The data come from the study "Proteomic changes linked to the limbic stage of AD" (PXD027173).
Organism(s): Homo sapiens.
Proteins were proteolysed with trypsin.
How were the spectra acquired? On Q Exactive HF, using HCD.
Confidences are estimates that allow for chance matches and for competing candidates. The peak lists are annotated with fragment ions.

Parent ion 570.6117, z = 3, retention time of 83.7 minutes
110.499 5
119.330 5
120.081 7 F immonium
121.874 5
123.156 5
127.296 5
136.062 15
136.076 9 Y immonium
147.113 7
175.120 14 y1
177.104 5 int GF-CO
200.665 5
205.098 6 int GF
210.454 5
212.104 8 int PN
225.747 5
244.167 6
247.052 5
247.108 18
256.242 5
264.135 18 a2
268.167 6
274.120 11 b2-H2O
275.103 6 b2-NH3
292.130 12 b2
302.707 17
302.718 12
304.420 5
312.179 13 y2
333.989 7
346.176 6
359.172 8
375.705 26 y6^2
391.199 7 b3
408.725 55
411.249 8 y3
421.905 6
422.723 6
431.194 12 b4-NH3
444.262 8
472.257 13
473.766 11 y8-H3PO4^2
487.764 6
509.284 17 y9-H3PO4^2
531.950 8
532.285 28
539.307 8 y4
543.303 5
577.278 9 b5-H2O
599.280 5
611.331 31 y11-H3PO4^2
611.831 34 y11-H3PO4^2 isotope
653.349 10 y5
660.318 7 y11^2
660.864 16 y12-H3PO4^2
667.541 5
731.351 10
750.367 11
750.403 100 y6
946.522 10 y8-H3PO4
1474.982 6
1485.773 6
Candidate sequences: {"QYVGFAT(+79.97)LPNQVHR": "confident, 99%"}
Modifications: phosphorylation on T7; Molecular formula: C74H113N22O23P; Monoisotopic mass: 1708.8087 Da; Mass error: +2.7 ppm; Bonds covered: 8 of 13; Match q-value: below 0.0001; Species: Homo sapiens; Precursor neutral mass: 1708.813 Da; Residues the ladder does not order: Q1-Y2, G4-L8